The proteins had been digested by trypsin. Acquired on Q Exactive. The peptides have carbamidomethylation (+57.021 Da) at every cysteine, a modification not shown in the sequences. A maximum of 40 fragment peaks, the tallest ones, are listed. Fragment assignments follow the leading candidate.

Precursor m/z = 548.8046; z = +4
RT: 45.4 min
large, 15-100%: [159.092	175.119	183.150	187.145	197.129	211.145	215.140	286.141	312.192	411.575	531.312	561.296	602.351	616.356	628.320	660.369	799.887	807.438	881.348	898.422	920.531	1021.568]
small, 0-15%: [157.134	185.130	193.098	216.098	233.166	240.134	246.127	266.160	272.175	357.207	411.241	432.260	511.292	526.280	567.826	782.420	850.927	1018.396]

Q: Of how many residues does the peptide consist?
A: Residue count: 18.

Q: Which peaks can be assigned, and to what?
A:
175.119	y1 +R
432.260	y3 +KE
561.296	y4 +E
660.369	y5 +V
807.438	y6 +F
920.531	y7 +L
1021.568	y8 +T
511.292	y8²⁺
567.826	y9²⁺ +I
616.356	y10²⁺ +P
411.241	y10³⁺
266.160	b2 +KH
628.320	b5 +SQF
312.192	internal PIT
411.575	y10³⁺ M+1

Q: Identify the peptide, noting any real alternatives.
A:
1) KHSQFIGYPITLFVEKER, probability 0.99

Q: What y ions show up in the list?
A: y1, y3, y4, y5, y6, y7, y8, y9 and y10.